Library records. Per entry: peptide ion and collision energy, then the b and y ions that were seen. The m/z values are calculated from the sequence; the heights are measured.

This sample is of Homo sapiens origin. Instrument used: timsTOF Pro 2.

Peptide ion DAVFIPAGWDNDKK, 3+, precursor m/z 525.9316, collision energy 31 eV
#1 275.21 38 "y(2)"
#2 286.14 50 "b(3)"
#3 310.16 27 "y(5) 2+"
#4 504.28 50 "y(4)"
#5 515.75 100 "y(9) 2+"
#6 572.29 84 "y(10) 2+"
#7 619.30 33 "y(5)"
#8 645.83 64 "y(11) 2+"
#9 695.36 42 "y(12) 2+"
#10 715.34 38 "b(13) 2+"
#11 862.41 84 "y(7)"
#12 933.44 51 "y(8)"
#13 1030.50 38 "y(9)"
#14 1143.58 14 "y(10)"

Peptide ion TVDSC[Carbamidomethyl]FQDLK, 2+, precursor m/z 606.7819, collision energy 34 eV
#1 260.20 38 "y(2)"
#2 316.15 67 "b(3)"
#3 375.22 65 "y(3)"
#4 503.28 18 "y(4)"
#5 650.35 41 "y(5)"
#6 810.38 26 "y(6)"
#7 897.41 40 "y(7)"
#8 953.37 29 "b(8)"
#9 1012.44 100 "y(8)"
#10 1111.51 26 "y(9)"

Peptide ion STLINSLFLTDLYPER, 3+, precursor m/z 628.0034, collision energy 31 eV
#1 302.17 100 "b(3)"
#2 401.21 96 "y(3)"
#3 415.26 28 "b(4)"
#4 564.28 44 "y(4)"
#5 616.33 50 "b(6)"
#6 677.36 42 "y(11) 2+"
#7 677.36 29 "y(5)"
#8 734.38 28 "y(12) 2+"
#9 792.39 30 "y(6)"
#10 876.48 56 "b(8)"
#11 893.44 65 "y(7)"